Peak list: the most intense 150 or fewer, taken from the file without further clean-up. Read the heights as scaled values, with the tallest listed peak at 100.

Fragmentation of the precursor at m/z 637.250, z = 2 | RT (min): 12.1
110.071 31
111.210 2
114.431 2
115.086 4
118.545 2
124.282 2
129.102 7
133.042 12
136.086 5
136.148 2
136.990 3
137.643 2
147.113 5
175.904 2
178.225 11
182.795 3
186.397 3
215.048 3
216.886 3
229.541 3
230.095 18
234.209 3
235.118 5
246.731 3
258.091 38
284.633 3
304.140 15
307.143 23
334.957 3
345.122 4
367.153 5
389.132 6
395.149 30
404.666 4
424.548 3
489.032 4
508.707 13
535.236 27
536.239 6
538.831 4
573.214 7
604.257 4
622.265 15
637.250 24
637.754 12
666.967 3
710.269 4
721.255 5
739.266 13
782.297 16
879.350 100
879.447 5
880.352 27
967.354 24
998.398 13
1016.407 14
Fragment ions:
110.071 immonium H
129.102 y1-H2O
133.042 immonium C(cam)
147.113 y1
230.095 a2
235.118 int(HP)
258.091 b2
307.143 y2
345.122 int(PC(+57.02)S)
367.153 a3
389.132 int(PMC(+57.02))
395.149 b3
508.707 y8²⁺
535.236 y4
536.239 y4 iso1
573.214 int(PC(+57.02)SPM)
604.257 y5-H2O
622.265 y5
637.250 precursor²⁺
637.754 precursor²⁺ iso1
721.255 b6-H2O
739.266 b6
782.297 y6
879.350 y7
880.352 y7 iso1
967.354 b8
998.398 y8-H2O
1016.407 y8
Call: (+26.02)-AC(+57.02)HPC(+57.02)SPMC(+57.02)K
Probability correct: 0.90
Monoisotopic mass: 1272.4872 Da
Matched intensity: 82%
Cleavages seen: 7 of 9
Organism: Homo sapiens
Observed mass: 1272.485 Da
Order not fixed by the main ion series: A1-C2, P7-M8

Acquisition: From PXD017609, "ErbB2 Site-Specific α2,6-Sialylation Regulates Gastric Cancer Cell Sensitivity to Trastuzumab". The sample comes from Homo sapiens. The peptides result from digestion with trypsin. Instrument: Orbitrap Fusion, HCD.